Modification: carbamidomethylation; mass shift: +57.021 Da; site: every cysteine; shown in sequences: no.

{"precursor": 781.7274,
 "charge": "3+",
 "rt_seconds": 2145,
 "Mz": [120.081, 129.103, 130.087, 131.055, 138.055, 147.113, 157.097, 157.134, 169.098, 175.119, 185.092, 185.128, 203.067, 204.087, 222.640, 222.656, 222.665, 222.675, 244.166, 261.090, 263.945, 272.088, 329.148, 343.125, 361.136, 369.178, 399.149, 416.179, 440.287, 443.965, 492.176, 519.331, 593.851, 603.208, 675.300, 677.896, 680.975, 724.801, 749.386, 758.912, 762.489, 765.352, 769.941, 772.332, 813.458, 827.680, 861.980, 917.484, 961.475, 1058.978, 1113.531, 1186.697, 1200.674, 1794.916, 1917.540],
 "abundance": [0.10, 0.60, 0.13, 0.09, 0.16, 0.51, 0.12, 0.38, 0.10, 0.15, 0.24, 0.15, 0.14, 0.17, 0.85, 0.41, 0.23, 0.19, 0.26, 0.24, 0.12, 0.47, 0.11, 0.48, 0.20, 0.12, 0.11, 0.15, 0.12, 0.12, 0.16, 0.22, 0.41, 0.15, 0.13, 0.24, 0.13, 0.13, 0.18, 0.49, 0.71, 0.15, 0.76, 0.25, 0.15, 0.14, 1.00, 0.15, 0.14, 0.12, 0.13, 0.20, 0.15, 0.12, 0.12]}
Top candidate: SDSAMEPSPSPAPQAQPPKPVPK
Estimated confidence: almost certain, 99%
PTMs: none | Molecular formula: C102H163N27O34S | Calculated mass: 2342.1576 Da | Cleavages seen: 12 of 22 | Taxon: Homo sapiens | Measured neutral mass: 2342.160 Da
Interpreted peaks:
147.113,y1
244.166,y2
440.287,y4
762.489,y7
1186.697,y11
593.851,y11^2
677.896,y13^2
769.941,y15^2
813.458,y16^2
861.980,y17^2
203.067,b2
361.136,b4
492.176,b5
129.103,y1-H2O
130.087,y1-NH3
272.088,b3-H2O
343.125,b4-H2O
603.208,b6-H2O
157.097,internal PS-CO
169.098,internal PA
185.092,internal PS
261.090,internal ME
369.178,internal PSPS
519.331,internal PPKPV

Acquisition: Biological source: Homo sapiens. Sample details: material: bladder tissue; method: LC-MS/MS, Q Exactive HF. Proteolysis: trypsin. Precursors were fragmented using HCD.